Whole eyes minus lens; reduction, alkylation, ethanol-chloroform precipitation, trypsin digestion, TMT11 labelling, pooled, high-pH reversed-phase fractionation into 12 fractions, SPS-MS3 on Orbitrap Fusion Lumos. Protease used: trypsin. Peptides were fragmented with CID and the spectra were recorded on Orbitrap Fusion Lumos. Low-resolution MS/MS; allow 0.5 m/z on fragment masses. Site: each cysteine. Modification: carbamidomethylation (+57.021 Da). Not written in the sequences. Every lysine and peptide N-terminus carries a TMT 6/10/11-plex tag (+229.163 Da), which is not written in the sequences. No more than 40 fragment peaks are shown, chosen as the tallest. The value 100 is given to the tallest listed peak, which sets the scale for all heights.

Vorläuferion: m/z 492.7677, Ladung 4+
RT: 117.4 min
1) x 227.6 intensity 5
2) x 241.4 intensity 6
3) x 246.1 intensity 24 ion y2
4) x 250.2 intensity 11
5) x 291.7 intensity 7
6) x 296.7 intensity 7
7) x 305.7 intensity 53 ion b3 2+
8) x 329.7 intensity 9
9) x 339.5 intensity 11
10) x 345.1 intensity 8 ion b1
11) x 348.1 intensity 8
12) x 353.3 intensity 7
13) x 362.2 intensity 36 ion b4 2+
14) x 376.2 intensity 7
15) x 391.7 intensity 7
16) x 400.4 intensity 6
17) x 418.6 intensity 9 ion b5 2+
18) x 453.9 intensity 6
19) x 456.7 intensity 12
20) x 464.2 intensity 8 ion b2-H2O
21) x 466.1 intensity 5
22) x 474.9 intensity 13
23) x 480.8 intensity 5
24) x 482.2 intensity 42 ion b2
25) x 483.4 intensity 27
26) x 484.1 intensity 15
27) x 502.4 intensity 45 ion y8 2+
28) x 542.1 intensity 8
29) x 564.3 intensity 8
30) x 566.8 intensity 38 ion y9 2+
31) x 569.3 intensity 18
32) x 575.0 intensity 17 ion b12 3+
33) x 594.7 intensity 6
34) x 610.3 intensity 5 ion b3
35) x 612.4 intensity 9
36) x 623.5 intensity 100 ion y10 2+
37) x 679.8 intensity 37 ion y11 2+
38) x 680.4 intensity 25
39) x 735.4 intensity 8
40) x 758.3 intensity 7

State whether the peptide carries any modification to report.
Negative.

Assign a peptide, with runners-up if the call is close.
  DHQLLEPIRDFEAR: 99%

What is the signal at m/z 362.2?
The signal at m/z 362.2 corresponds to b4 2+, namely the first 4 residues (DHQL), charge 2+.

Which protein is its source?
Tripartite motif-containing protein 29 (Trim29, Q8R2Q0), residues 210 to 223.

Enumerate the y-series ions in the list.
y2, y8, y9, y10 and y11.